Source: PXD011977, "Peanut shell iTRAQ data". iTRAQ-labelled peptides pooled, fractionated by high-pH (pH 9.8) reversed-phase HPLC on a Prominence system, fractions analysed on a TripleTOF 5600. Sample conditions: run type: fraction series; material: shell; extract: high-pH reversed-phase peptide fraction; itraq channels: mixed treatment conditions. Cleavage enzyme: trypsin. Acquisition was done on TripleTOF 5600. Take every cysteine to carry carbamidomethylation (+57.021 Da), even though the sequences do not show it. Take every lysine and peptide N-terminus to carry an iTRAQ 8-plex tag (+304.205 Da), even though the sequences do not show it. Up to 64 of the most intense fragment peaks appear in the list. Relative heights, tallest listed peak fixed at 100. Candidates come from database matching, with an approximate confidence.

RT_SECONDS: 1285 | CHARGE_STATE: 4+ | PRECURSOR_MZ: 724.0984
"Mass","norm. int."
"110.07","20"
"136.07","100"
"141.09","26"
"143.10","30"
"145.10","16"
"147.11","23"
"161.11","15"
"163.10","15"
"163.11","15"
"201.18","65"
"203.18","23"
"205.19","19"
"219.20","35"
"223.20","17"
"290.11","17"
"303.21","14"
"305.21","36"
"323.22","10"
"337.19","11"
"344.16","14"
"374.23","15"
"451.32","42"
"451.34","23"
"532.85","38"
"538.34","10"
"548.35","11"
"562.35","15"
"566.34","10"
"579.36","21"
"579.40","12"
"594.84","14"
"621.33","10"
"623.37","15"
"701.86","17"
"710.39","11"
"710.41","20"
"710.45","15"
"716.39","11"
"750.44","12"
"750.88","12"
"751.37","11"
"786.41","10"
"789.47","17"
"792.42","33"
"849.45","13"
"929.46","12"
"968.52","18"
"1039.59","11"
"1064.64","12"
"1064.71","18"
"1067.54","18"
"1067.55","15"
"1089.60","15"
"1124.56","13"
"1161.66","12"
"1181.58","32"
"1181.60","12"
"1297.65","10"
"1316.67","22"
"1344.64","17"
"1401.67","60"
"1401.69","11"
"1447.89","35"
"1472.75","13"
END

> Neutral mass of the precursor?
2892.364 Da, obtained as 4 × (m/z − 1.00728).

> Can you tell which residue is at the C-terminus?
K, that is, lysine.

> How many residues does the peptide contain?
A total of 22 residues.

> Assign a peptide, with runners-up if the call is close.
#1 RSEDGFAGGYGVAGGGDYYMQK: 0.99

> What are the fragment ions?
136.07 imm Y | 1401.67 b11 | 451.32 y1 | 792.42 b4 | 1181.58 b9 | 710.41 y3 | 1067.54 b7 | 1344.64 b10 | 562.35 y2-NH3 | 849.45 b5 | 1124.56 b8 | 750.88 b12++ | 548.35 b2

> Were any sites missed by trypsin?
1: after R1.